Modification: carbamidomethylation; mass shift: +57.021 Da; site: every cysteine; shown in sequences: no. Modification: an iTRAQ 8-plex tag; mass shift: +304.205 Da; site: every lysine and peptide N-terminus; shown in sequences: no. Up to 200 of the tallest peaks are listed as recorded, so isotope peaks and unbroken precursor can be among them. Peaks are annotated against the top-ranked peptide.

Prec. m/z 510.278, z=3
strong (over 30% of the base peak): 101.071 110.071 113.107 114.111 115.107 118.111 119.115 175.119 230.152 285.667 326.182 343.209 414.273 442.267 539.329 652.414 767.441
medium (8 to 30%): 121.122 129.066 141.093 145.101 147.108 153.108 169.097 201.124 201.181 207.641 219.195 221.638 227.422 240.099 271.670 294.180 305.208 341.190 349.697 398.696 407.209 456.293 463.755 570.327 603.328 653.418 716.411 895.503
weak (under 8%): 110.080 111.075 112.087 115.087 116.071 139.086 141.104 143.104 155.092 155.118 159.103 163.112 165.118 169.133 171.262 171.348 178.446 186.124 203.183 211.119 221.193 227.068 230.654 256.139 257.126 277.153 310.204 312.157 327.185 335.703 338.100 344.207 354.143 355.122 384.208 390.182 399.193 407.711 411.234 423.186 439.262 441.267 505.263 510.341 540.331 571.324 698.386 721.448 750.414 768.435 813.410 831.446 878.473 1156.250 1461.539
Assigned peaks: 175.12 = y1 +R | 343.21 = y3 +PA | 456.29 = y4 +I | 603.33 = y5 +M[Oxidation] | 716.41 = y6 +I | 831.45 = y7 +N[Deamidated] | 442.27 = b1 +H | 221.64 = b1(2+) | 570.33 = b2 +Q | 285.67 = b2(2+) | 698.39 = b3 +Q | 349.70 = b3(2+) | 813.41 = b4 +N[Deamidated] | 407.21 = b4(2+) | 463.76 = b5(2+) +I | 326.18 = y3-17 | 439.26 = y4-17 | 539.33 = y5-64 | 652.41 = y6-64 | 767.44 = y7-64 | 895.50 = y8-64 | 277.15 = b2-17(2+) | 341.19 = b3-17(2+) | 398.70 = b4-17(2+) | 414.27 = a1 | 169.10 = internal PA | 257.13 = internal QQ | 101.07 = Q immonium | 110.07 = H immonium | 112.09 = R-17 immonium | 113.11 = reporter ion | 114.11 = reporter ion | 115.11 = reporter ion | 118.11 = reporter ion | 119.12 = reporter ion | 121.12 = reporter ion | 111.08 = H immonium M+1 | 327.19 = y3-17 M+1 | 407.71 = b4(2+) M+1 | 540.33 = y5-64 M+1 | 653.42 = y6-64 M+1
Proposed sequence: HQQN[Deamidated]IM[Oxidation]IPAR
Confidence: 99%
Modifications: deamidation on N4 and oxidation on M6
Formula: C58[13C]7H109N20[15N]O19S
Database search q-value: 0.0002
Species: Capra hircus
Measured neutral mass: 1527.812 Da

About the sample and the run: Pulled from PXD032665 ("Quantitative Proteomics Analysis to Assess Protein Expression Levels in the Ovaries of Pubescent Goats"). The sample derives from Capra hircus. Sample details: strain: Anhui white goat; material: ovary; itraq mix: prepubertal and pubertal ovaries. Enzymatic digestion was performed using trypsin. Acquisition instrument: Q Exactive HF.